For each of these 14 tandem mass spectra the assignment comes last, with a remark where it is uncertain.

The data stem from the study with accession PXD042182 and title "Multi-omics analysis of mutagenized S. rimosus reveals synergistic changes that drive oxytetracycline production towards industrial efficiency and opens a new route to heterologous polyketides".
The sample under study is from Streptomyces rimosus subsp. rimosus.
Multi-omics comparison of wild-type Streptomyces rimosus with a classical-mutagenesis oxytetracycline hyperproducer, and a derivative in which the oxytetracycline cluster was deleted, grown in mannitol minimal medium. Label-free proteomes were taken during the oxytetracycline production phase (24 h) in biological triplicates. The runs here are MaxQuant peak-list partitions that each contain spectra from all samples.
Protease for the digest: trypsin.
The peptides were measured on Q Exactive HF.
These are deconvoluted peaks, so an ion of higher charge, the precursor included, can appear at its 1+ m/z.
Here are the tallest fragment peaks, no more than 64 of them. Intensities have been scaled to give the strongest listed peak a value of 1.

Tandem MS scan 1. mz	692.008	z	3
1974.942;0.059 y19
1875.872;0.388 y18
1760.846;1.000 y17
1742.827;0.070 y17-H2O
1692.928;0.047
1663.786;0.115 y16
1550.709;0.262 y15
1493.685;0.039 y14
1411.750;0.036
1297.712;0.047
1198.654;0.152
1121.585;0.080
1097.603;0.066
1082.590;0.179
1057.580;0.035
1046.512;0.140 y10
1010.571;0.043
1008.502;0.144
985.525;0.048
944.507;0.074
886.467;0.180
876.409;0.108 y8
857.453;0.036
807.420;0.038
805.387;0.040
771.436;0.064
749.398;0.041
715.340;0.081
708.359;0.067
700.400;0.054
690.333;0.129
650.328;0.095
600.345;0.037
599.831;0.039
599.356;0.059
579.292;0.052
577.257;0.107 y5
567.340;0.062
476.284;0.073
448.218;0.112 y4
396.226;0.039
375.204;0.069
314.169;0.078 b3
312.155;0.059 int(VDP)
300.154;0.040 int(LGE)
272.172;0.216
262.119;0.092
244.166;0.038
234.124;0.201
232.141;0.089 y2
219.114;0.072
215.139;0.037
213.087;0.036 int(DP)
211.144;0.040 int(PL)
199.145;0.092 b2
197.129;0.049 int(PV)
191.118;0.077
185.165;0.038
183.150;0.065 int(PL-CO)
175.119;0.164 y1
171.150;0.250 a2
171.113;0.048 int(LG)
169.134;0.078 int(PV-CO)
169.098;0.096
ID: VVDPLGNPVDGLGEIESEGR, carrying a sodium ion in place of a proton (+21.982 Da) at an undetermined site
Probability: 90%

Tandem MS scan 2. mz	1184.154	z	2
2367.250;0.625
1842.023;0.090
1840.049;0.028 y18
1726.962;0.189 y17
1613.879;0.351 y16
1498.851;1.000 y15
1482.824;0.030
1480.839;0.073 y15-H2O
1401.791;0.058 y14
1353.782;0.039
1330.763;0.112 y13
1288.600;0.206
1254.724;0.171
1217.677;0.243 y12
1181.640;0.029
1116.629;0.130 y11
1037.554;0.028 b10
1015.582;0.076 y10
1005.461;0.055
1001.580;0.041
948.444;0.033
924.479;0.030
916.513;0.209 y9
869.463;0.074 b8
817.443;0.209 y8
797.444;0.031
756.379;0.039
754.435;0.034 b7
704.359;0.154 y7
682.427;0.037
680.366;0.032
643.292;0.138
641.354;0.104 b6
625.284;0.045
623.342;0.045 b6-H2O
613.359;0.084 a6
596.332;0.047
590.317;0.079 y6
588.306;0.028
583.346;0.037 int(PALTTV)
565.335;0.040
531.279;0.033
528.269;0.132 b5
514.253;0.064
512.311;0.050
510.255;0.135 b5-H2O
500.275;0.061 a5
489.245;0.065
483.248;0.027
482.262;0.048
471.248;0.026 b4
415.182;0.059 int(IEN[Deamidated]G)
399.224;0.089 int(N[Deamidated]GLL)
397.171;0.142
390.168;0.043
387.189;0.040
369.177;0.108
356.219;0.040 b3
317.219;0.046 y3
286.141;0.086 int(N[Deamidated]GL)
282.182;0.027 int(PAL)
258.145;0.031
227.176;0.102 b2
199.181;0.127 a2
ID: LIEN[Deamidated]GLLDPALTTVVLNTGDGLK
Probability: 99%
Matched intensity: 64%

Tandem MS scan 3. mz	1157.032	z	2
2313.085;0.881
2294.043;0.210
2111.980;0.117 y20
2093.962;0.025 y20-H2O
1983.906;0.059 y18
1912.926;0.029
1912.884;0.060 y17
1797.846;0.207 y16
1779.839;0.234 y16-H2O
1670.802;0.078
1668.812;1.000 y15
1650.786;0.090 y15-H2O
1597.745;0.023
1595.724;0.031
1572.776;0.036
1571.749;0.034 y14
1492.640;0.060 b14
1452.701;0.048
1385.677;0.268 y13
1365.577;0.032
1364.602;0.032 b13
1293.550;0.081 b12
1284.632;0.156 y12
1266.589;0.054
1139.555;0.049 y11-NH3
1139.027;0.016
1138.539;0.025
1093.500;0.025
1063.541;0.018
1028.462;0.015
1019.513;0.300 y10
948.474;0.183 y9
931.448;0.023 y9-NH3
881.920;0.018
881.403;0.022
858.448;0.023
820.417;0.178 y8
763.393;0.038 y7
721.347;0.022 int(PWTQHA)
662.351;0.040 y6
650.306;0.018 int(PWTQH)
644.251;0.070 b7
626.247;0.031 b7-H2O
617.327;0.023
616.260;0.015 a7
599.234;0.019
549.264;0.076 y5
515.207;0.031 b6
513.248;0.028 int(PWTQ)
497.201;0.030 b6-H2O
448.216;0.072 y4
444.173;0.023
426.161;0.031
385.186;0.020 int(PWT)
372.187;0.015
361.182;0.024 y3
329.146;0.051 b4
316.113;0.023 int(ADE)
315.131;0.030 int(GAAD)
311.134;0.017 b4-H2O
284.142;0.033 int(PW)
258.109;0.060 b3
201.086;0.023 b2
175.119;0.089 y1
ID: AEGAADEPWTQHAQGTLTSGER at M+1
Probability: 99%
Matched intensity: 70%

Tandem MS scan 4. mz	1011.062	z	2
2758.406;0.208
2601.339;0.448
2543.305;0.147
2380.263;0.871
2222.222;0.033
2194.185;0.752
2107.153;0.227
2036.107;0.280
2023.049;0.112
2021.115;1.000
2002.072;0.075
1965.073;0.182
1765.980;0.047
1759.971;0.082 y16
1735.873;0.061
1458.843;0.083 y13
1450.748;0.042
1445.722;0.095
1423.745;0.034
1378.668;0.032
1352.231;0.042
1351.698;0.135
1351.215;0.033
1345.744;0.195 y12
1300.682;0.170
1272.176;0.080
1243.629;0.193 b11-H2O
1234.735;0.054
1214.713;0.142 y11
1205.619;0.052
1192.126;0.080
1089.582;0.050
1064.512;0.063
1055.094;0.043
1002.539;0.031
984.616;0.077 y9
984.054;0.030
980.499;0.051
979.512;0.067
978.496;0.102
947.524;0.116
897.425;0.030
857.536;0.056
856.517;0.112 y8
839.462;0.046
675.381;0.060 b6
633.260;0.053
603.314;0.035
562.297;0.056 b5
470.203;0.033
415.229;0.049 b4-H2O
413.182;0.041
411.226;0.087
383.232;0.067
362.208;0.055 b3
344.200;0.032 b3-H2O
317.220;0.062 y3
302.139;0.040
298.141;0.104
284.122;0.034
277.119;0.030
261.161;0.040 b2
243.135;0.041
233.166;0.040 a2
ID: LFTAELMTEKPDLTLLGK at M+1
Probability: 90%
Matched intensity: 16%

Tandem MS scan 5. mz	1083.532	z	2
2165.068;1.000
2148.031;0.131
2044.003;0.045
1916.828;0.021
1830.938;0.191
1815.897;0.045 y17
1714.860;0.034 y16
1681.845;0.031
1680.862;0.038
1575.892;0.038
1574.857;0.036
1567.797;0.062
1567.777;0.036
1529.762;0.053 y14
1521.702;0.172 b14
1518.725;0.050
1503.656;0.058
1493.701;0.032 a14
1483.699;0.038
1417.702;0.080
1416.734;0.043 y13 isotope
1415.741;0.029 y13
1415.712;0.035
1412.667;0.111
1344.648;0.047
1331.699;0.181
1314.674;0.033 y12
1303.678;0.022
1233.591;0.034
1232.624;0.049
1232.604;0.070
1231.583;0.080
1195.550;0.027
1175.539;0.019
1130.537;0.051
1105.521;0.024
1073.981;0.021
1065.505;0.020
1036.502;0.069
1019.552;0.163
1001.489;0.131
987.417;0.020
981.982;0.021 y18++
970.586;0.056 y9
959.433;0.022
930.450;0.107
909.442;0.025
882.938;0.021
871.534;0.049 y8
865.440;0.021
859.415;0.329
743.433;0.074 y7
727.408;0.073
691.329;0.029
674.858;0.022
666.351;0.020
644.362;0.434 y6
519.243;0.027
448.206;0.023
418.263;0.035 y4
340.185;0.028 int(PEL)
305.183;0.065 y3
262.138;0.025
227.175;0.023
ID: AMFTGQNTNDDVKVPELTGK at M+1
Probability: 99%
Matched intensity: 24%

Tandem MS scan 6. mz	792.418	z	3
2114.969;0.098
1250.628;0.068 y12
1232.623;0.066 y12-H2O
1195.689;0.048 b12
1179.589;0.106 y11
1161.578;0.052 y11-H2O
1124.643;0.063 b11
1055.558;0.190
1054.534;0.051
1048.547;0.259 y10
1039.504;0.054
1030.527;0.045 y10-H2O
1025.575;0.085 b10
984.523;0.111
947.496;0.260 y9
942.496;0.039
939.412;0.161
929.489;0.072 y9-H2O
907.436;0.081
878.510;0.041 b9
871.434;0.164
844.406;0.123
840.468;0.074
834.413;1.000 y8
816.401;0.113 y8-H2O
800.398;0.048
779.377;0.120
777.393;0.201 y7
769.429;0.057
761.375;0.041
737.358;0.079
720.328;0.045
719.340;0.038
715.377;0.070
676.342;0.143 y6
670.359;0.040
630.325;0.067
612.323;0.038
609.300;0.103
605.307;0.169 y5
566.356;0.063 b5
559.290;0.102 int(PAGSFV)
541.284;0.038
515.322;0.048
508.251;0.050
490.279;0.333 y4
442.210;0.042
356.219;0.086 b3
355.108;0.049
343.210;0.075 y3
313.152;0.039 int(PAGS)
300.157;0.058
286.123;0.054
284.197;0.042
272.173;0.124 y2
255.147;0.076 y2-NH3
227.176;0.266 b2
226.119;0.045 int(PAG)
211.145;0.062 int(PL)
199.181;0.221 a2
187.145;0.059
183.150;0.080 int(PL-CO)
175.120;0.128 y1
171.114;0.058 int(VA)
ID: LLEPLPAGSFVAMTIGTADFAPR at M+1
Probability: 99%
Matched intensity: 66%

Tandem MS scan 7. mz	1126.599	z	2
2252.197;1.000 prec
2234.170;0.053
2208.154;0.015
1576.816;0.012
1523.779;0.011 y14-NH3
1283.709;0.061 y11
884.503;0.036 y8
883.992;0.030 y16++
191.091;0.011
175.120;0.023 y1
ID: AGLEDLLAADNERPEVTLVAR
Probability: 60%
Next best: none of these, 40%

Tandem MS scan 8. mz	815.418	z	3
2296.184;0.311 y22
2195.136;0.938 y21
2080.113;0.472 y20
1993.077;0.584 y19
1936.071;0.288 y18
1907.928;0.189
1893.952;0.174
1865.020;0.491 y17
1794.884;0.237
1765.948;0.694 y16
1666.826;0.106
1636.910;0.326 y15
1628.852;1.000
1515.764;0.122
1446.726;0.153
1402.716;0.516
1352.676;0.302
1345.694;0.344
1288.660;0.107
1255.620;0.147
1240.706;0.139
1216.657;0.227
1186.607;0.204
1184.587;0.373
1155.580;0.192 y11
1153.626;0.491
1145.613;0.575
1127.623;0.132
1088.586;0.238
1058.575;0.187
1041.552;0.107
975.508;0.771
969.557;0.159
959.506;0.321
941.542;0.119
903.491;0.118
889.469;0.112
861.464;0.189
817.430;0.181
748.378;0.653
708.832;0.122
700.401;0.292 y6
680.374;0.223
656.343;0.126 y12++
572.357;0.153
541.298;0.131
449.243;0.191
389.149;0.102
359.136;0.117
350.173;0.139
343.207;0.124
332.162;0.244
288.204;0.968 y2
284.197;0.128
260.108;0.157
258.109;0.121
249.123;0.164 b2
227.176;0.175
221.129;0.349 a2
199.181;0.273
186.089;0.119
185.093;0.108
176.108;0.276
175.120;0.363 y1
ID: FTDSGAVELVIRPAGDDVPTDIR at M+1
Probability: 99%
Matched intensity: 36%

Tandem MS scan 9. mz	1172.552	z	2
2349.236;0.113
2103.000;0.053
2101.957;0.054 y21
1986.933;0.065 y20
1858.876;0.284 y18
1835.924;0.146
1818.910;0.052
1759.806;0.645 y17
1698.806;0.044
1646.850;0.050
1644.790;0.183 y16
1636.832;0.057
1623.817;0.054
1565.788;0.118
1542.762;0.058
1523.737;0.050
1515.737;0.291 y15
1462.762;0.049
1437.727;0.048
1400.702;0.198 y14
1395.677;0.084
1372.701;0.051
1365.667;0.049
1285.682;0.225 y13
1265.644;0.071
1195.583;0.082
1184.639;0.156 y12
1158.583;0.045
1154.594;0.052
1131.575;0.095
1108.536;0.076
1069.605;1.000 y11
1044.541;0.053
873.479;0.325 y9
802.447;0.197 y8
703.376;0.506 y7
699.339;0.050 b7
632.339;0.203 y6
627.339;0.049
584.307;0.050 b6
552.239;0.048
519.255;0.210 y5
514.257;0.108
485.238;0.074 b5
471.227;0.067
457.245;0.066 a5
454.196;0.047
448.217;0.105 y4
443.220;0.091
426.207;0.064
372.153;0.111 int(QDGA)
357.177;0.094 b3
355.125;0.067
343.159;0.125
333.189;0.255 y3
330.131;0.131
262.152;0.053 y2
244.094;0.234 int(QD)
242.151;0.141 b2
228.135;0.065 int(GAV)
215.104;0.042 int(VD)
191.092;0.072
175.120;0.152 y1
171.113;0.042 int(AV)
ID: IQDGAVDEDDTDPVAVALADASR at M+1
Probability: 99%
Matched intensity: 72%

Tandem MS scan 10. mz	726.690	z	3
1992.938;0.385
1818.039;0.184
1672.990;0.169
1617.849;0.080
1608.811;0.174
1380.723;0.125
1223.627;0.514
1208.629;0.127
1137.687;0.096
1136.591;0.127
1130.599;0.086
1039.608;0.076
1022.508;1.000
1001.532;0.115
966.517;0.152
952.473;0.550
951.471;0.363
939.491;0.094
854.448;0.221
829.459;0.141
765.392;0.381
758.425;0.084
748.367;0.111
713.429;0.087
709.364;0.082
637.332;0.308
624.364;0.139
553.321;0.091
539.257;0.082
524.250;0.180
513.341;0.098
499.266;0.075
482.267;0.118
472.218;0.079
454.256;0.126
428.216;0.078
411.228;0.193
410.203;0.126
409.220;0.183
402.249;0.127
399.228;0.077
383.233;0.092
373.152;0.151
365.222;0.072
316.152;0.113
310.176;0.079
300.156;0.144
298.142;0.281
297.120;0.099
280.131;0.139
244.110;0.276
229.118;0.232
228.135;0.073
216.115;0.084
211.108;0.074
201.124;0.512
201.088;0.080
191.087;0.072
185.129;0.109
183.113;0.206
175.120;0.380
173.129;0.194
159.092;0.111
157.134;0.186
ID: no confident match

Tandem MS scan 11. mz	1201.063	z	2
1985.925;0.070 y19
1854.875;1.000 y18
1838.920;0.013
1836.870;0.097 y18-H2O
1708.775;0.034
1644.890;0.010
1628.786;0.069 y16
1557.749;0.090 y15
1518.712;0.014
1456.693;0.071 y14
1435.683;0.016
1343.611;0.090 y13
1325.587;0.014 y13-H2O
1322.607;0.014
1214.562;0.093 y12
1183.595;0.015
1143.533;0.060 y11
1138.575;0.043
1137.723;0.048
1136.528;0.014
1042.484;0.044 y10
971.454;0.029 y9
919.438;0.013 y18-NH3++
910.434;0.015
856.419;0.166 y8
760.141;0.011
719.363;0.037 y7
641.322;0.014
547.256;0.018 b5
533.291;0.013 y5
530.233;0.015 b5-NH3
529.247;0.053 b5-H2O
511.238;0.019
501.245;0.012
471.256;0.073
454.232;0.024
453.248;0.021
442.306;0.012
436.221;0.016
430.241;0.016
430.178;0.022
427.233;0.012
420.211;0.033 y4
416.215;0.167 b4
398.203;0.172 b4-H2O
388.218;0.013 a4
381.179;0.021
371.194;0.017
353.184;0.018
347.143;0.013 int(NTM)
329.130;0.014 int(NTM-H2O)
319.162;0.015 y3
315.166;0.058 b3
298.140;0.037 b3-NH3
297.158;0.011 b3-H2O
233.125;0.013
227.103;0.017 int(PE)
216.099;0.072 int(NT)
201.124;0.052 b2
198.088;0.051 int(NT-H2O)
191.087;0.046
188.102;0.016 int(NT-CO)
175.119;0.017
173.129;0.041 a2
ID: TVNTMPEATLEATADHGEITGDK
Probability: 99%
Matched intensity: 82%

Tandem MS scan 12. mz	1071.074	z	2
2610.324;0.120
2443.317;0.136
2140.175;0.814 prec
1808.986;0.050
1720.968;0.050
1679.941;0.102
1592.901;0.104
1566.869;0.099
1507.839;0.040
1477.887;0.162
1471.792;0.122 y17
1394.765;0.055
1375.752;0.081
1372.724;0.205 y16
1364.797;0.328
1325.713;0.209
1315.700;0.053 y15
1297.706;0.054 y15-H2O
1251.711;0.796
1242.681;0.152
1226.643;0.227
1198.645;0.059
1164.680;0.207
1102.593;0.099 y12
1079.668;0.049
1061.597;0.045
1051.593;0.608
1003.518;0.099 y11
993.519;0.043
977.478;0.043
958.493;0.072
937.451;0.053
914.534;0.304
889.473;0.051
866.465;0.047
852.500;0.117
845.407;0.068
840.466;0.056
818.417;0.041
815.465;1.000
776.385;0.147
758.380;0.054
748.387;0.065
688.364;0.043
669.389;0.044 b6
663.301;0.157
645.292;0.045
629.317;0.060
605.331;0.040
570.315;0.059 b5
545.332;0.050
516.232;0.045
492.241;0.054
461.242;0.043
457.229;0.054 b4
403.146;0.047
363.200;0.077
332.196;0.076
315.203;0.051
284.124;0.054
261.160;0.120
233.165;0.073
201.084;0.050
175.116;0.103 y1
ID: ELDVLVVGGGVVGAGTALDAATR at M+1
Probability: 85%
Next best: none of these, 15%
Matched intensity: 20%

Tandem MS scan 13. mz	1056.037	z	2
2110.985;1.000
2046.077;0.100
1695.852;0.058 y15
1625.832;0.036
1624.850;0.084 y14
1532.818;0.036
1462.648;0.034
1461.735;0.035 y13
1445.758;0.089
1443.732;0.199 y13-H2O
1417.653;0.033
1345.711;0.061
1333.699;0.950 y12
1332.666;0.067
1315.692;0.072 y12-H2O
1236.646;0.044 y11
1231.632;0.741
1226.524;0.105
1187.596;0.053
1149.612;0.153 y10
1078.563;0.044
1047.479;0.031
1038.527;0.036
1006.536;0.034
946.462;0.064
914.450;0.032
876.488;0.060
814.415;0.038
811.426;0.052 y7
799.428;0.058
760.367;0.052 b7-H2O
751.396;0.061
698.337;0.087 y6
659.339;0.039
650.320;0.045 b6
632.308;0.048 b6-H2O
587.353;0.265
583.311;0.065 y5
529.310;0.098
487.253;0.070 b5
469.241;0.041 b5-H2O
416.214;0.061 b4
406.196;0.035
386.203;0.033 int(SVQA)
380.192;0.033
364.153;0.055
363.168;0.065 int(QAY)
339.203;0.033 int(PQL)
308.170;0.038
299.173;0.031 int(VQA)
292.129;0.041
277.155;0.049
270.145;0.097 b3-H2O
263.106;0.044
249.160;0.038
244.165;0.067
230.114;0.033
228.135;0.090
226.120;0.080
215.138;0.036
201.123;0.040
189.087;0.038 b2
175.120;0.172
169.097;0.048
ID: TSVQAYQPSPQLLDYATTK
Probability: 99%
Matched intensity: 37%

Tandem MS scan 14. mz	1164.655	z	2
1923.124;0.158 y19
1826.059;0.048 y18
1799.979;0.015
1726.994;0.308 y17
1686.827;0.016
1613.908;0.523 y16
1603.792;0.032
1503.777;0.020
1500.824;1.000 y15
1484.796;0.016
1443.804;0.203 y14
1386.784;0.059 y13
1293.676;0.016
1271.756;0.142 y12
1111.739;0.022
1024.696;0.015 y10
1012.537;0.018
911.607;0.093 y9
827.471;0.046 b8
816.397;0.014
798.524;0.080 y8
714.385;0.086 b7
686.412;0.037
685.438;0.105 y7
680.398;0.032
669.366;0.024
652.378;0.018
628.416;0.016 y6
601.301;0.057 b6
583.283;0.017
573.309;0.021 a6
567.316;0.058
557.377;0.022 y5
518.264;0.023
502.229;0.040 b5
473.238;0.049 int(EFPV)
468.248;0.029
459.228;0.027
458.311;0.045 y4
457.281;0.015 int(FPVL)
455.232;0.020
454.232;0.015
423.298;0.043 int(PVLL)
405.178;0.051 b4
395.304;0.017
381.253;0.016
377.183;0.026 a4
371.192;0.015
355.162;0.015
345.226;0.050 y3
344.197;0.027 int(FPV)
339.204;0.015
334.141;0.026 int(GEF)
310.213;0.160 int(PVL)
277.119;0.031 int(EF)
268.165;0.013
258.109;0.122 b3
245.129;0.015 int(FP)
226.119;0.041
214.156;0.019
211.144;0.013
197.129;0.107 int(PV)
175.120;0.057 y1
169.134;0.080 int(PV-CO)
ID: AGEFPVLLGGDC[Carbamidomethyl]SILLGAVLGLR at M+1
Probability: 90%
Matched intensity: 86%